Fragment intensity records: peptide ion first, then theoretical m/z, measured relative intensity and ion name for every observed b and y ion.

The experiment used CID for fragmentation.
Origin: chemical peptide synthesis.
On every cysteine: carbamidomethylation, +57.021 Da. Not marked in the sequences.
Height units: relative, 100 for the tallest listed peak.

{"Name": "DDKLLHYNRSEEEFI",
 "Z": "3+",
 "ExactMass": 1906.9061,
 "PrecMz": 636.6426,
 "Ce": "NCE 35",
 "peaks": [[231.061, 1, "b2"], [279.170, 5, "y2"], [293.166, 1, "b5^2"], [359.156, 1, "b3"], [361.695, 2, "b6^2"], [408.213, 1, "y3"], [443.227, 1, "b7^2"], [455.219, 1, "y7^2"], [472.240, 1, "b4"], [500.248, 1, "b8^2"], [512.241, 1, "y8^2"], [537.255, 1, "y4"], [578.299, 3, "b9^2"], [585.324, 1, "b5"], [593.772, 14, "y9^2"], [621.815, 3, "b10^2"], [662.302, 1, "y10^2"], [666.298, 1, "y5"], [686.336, 4, "b11^2"], [718.844, 2, "y11^2"], [722.383, 2, "b6"], [750.857, 10, "b12^2"], [753.330, 1, "y6"], [775.386, 3, "y12^2"], [815.379, 76, "b13^2"], [839.433, 4, "y13^2"], [885.446, 1, "b7"], [888.913, 100, "b14^2"], [909.431, 1, "y7"], [999.489, 1, "b8"], [1023.474, 1, "y8"], [1155.591, 1, "b9"], [1186.537, 1, "y9"], [1242.623, 1, "b10"], [1323.596, 1, "y10"]]}

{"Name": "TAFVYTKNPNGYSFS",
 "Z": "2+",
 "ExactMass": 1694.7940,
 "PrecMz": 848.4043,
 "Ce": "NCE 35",
 "peaks": [[253.118, 2, "y2"], [320.160, 17, "b3"], [340.150, 11, "y3"], [406.221, 1, "b7^2"], [419.229, 28, "b4"], [463.243, 4, "b8^2"], [503.214, 9, "y4"], [507.238, 6, "y9^2"], [560.235, 7, "y5"], [582.292, 29, "b5"], [597.301, 11, "b11^2"], [639.293, 22, "y11^2"], [674.278, 14, "y6"], [678.833, 18, "b12^2"], [683.340, 43, "b6"], [688.828, 15, "y12^2"], [722.349, 42, "b13^2"], [762.362, 54, "y13^2"], [771.331, 87, "y7"], [795.883, 67, "b14^2"], [797.880, 8, "y14^2"], [811.435, 60, "b7"], [885.374, 76, "y8"], [925.478, 100, "b8"], [1013.469, 60, "y9"], [1022.531, 4, "b9"], [1114.516, 100, "y10"], [1136.573, 22, "b10"], [1193.595, 16, "b11"], [1277.580, 89, "y11"], [1356.658, 68, "b12"], [1376.648, 17, "y12"], [1443.690, 9, "b13"], [1523.717, 2, "y13"]]}

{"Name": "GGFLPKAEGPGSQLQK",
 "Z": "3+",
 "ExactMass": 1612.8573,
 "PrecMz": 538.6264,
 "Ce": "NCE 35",
 "peaks": [[262.119, 9, "b3"], [275.171, 1, "y2"], [300.679, 1, "b6^2"], [302.177, 1, "y5^2"], [336.197, 1, "b7^2"], [375.203, 12, "b4"], [379.214, 14, "y7^2"], [388.255, 1, "y3"], [400.719, 1, "b8^2"], [407.725, 8, "y8^2"], [429.229, 2, "b9^2"], [472.246, 1, "y9^2"], [472.255, 1, "b5"], [477.756, 1, "b10^2"], [507.764, 1, "y10^2"], [516.314, 1, "y4"], [549.783, 1, "b12^2"], [571.812, 1, "y11^2"], [600.350, 1, "b6"], [603.346, 2, "y5"], [613.812, 1, "b13^2"], [620.338, 100, "y12^2"], [660.367, 2, "y6"], [670.354, 3, "b14^2"], [671.388, 1, "b7"], [676.880, 21, "y13^2"], [734.383, 15, "b15^2"], [750.414, 4, "y14^2"], [757.420, 2, "y7"], [778.925, 1, "y15^2"], [800.430, 4, "b8"], [814.442, 1, "y8"], [857.452, 6, "b9"], [943.484, 1, "y9"], [954.504, 1, "b10"], [1011.526, 1, "b11"], [1014.521, 1, "y10"], [1098.558, 1, "b12"], [1226.616, 1, "b13"]]}

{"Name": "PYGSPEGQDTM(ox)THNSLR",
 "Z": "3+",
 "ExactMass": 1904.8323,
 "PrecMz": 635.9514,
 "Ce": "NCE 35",
 "peaks": [[261.123, 9, "b2"], [288.203, 1, "y2"], [313.672, 1, "y5^2"], [318.145, 3, "b3"], [364.196, 1, "y6^2"], [375.235, 2, "y3"], [405.177, 12, "b4"], [437.714, 1, "y7^2"], [488.237, 12, "y8^2"], [489.278, 5, "y4"], [502.230, 1, "b5"], [545.751, 3, "y9^2"], [609.780, 2, "y10^2"], [626.337, 4, "y5"], [638.291, 1, "y11^2"], [688.294, 1, "b7"], [702.812, 1, "y12^2"], [709.288, 1, "b13^2"], [727.385, 3, "y6"], [751.339, 88, "y13^2"], [766.310, 1, "b14^2"], [794.855, 11, "y14^2"], [816.352, 1, "b8"], [823.365, 100, "y15^2"], [866.368, 1, "b16^2"], [874.420, 3, "y7"], [904.897, 35, "y16^2"], [931.379, 5, "b9"], [975.468, 3, "y8"], [1032.427, 1, "b10"], [1090.495, 1, "y9"], [1179.462, 1, "b11"], [1218.553, 1, "y10"], [1275.575, 1, "y11"], [1280.510, 1, "b12"], [1404.617, 1, "y12"], [1417.569, 1, "b13"], [1501.670, 1, "y13"], [1588.702, 1, "y14"]]}

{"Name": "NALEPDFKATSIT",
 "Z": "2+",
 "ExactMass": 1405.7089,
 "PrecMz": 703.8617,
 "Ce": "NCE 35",
 "peaks": [[233.150, 1, "y2"], [299.171, 17, "b3"], [320.182, 1, "y3"], [384.219, 1, "y7^2"], [421.229, 1, "y4"], [428.214, 42, "b4"], [490.258, 5, "y9^2"], [492.266, 1, "y5"], [493.751, 1, "b9^2"], [525.267, 1, "b5"], [544.275, 1, "b10^2"], [554.780, 1, "y10^2"], [587.791, 8, "b11^2"], [611.322, 8, "y11^2"], [620.361, 2, "y6"], [640.294, 1, "b6"], [644.333, 25, "b12^2"], [646.840, 1, "y12^2"], [767.430, 2, "y7"], [787.362, 6, "b7"], [882.457, 1, "y8"], [915.457, 1, "b8"], [979.509, 100, "y9"], [986.494, 2, "b9"], [1087.542, 6, "b10"], [1108.552, 25, "y10"], [1174.574, 7, "b11"], [1221.636, 5, "y11"], [1287.658, 1, "b12"]]}

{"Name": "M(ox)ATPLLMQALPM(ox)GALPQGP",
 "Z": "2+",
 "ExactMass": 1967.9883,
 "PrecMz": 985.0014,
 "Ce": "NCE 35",
 "peaks": [[320.127, 1, "b3"], [398.203, 16, "y4"], [511.287, 5, "y5"], [530.264, 1, "b5"], [582.325, 1, "y6"], [639.346, 1, "y7"], [643.348, 3, "b6"], [774.389, 5, "b7"], [786.381, 2, "y8"], [883.434, 100, "y9"], [902.447, 3, "b8"], [973.485, 5, "b9"], [996.518, 12, "y10"], [1067.555, 4, "y11"], [1086.569, 76, "b10"], [1183.621, 1, "b11"], [1195.614, 7, "y12"], [1326.654, 4, "y13"], [1330.657, 1, "b12"], [1387.678, 1, "b13"], [1439.739, 2, "y14"], [1458.715, 5, "b14"], [1571.799, 24, "b15"], [1649.875, 2, "y16"]]}

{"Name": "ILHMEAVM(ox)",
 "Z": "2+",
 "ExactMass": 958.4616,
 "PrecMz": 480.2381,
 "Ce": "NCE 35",
 "peaks": [[166.053, 30, "y1"], [227.175, 1, "b2"], [248.141, 1, "b4^2"], [265.122, 9, "y2"], [312.662, 1, "b5^2"], [336.159, 6, "y3"], [348.181, 1, "b6^2"], [364.234, 5, "b3"], [367.154, 2, "y6^2"], [397.715, 2, "b7^2"], [423.696, 2, "y7^2"], [465.201, 14, "y4"], [495.275, 2, "b4"], [596.242, 5, "y5"], [624.317, 9, "b5"], [695.354, 17, "b6"], [733.301, 2, "y6"], [794.423, 100, "b7"], [846.385, 1, "y7"]]}

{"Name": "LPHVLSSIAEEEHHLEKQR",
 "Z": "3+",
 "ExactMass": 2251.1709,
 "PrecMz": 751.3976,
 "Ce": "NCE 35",
 "peaks": [[211.144, 1, "b2"], [224.139, 1, "b4^2"], [303.178, 2, "y2"], [324.197, 1, "b6^2"], [337.203, 1, "y5^2"], [348.203, 3, "b3"], [405.733, 3, "y6^2"], [424.255, 1, "b8^2"], [431.272, 5, "y3"], [447.271, 6, "b4"], [474.262, 8, "y7^2"], [524.295, 2, "b10^2"], [538.783, 8, "y8^2"], [560.315, 9, "y4"], [560.355, 9, "b5"], [588.817, 4, "b11^2"], [603.305, 5, "y9^2"], [647.388, 8, "b6"], [653.338, 2, "b12^2"], [667.826, 5, "y10^2"], [673.399, 8, "y5"], [703.345, 17, "y11^2"], [721.867, 29, "b13^2"], [734.420, 30, "b7"], [759.887, 4, "y12^2"], [790.397, 6, "b14^2"], [803.403, 11, "y13^2"], [810.458, 7, "y6"], [846.919, 19, "y14^2"], [846.939, 19, "b15^2"], [847.504, 26, "b8"], [903.461, 100, "y15^2"], [911.460, 10, "b16^2"], [918.541, 7, "b9"], [947.517, 9, "y7"], [952.995, 21, "y16^2"], [975.508, 10, "b17^2"], [1021.524, 34, "y17^2"], [1047.583, 4, "b10"], [1070.051, 4, "y18^2"], [1076.560, 3, "y8"], [1176.626, 1, "b11"], [1205.602, 1, "y9"], [1305.668, 2, "b12"], [1334.645, 1, "y10"], [1405.682, 1, "y11"]]}